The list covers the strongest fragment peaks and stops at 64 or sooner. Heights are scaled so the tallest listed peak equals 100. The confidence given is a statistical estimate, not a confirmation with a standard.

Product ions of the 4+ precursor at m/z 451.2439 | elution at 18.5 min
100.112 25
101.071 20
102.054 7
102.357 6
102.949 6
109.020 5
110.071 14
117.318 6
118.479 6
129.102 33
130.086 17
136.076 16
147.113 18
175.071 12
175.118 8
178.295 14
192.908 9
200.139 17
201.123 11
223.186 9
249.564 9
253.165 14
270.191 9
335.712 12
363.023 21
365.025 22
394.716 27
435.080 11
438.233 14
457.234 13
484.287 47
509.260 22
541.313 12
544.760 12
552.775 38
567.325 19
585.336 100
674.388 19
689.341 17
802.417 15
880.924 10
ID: LRVDTLSSQLNHYQK
Conf.: very high, 99%
Elemental formula: C78H128N24O25; Monoisotopic mass: 1800.9482 Da; Mass error: -1.0 ppm; Bond coverage: 9 of 14; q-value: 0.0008; From protein: Lamin-B3 (lmnb3.L, P10999); Organism: Xenopus laevis; Neutral mass: 1800.946 Da; Order not shown by the fragments: L1-R2, V3-D4, S8-Q9, N11-H12, Y13-Q14
Explained peaks: y1 = 147.113 | y3 = 438.233 | y5 = 689.341 | y6 = 802.417 | y8 2+ = 509.260 | y9 2+ = 552.775 | b2 = 270.191 | b4 = 484.287 | b5 = 585.336 | y1-H2O = 129.102 | y1-NH3 = 130.086 | y7-NH3 2+ = 457.234 | b2-NH3 = 253.165 | b5-H2O = 567.325 | int(SS) = 175.071 | int(LS) = 201.123 | Q immonium = 101.071 | H immonium = 110.071 | Y immonium = 136.076

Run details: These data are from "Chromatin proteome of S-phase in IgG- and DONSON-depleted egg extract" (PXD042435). Organism: Xenopus laevis. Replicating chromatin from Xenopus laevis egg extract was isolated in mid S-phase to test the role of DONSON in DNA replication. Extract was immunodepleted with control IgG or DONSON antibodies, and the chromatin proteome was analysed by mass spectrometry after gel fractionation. Conditions of this sample: material: egg extract replicating chromatin; fraction: band 07. Digest: trypsin. Which instrument? Orbitrap Fusion Lumos.